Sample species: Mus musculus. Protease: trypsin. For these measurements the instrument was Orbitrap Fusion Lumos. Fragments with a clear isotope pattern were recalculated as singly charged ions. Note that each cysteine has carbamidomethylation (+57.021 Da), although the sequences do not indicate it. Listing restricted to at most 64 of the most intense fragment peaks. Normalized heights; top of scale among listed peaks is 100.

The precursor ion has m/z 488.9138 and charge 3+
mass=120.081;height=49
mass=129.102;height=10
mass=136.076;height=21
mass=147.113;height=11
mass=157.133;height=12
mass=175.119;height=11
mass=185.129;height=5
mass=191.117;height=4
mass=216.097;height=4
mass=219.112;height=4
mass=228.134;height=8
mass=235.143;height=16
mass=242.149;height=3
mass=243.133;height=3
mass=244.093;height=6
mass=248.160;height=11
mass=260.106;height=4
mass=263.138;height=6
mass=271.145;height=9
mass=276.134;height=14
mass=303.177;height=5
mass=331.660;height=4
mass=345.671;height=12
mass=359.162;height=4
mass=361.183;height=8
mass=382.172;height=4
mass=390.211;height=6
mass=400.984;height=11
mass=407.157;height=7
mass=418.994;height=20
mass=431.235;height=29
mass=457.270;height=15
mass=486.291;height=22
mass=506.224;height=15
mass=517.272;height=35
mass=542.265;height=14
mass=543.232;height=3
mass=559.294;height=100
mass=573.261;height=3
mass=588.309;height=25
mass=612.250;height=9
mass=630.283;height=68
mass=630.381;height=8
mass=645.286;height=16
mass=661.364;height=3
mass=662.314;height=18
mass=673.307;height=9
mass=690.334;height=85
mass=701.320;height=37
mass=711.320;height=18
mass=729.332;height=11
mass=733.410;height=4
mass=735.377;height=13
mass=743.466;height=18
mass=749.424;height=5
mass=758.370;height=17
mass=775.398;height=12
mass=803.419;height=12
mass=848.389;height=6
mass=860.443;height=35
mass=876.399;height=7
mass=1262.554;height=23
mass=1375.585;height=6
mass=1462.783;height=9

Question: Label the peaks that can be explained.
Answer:
| m/z | ion |
|---|---|
| 175.119 | y1 |
| 303.177 | y2 |
| 431.235 | y3 |
| 559.294 | y4 |
| 690.334 | y5 |
| 345.671 | y5++ |
| 803.419 | y6 |
| 860.443 | y7 |
| 263.138 | b2 |
| 506.224 | b4 |
| 662.314 | b6 |
| 775.398 | b7 |
| 542.265 | y4-NH3 |
| 673.307 | y5-NH3 |
| 645.286 | b6-NH3 |
| 758.370 | b7-NH3 |
| 235.143 | a2 |
| 216.097 | EN-CO internal |
| 244.093 | EN internal |
| 260.106 | MQ internal |
| 407.157 | YEN internal |
| 136.076 | imm Y |

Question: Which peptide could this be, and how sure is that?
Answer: VYENVGLMQQQR
ID confidence: 99%

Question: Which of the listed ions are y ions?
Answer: y1, y2, y3, y4, y5, y6 and y7.

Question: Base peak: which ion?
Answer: mz=559.294; ion=y4; description=the last 4 residues (QQQR), charge 1+